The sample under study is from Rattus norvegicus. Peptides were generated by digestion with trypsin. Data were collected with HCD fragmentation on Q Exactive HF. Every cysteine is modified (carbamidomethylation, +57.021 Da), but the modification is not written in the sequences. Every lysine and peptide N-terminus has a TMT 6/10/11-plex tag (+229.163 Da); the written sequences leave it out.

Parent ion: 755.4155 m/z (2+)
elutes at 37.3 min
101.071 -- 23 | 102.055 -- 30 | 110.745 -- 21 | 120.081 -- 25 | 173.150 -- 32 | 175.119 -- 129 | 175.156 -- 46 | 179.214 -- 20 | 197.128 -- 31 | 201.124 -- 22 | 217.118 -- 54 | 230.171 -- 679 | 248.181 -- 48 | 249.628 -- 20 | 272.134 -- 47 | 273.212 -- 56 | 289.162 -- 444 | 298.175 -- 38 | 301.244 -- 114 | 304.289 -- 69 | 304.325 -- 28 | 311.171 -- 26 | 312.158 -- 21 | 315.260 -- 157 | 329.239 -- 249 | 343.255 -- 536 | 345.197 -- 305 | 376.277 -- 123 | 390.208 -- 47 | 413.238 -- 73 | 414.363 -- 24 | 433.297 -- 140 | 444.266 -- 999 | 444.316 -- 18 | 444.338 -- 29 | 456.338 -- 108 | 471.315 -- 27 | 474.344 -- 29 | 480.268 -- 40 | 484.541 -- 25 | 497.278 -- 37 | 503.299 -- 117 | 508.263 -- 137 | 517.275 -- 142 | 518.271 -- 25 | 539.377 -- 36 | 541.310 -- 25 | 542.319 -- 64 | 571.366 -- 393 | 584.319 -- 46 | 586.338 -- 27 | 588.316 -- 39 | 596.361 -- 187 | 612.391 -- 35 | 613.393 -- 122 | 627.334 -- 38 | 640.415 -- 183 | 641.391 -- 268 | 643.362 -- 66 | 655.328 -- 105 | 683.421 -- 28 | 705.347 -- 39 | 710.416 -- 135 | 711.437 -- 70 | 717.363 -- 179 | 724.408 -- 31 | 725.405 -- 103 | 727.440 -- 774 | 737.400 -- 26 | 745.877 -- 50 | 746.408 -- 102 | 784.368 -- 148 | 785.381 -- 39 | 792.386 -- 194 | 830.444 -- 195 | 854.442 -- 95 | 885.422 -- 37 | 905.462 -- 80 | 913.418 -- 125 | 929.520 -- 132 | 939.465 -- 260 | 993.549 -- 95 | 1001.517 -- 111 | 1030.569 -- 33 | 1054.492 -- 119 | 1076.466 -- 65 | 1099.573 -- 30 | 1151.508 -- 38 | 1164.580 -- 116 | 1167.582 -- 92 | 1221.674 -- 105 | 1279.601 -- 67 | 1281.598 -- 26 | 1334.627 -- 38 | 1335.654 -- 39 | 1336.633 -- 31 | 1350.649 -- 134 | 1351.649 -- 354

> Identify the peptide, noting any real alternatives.
IIN[+0.9840]GHLDLDNR - near certain

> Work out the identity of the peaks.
[(230.171, "whole tag"), (343.255, "b1"), (289.162, "y2"), (571.366, "b3"), (939.465, "y8"), (315.260, "a1"), (517.275, "y4"), (175.119, "y1"), (1054.492, "y9"), (456.338, "b2"), (1221.674, "b9"), (746.408, "parent-H2O++"), (993.549, "b7"), (1167.582, "y10"), (272.134, "y2-NH3"), (497.278, "b7++")]

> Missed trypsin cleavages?
Missed cleavages: none.

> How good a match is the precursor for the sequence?
The calculated m/z is 755.4148, so the error is +1.0 ppm.

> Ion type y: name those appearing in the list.
y1, y2, y4, y8, y9 and y10.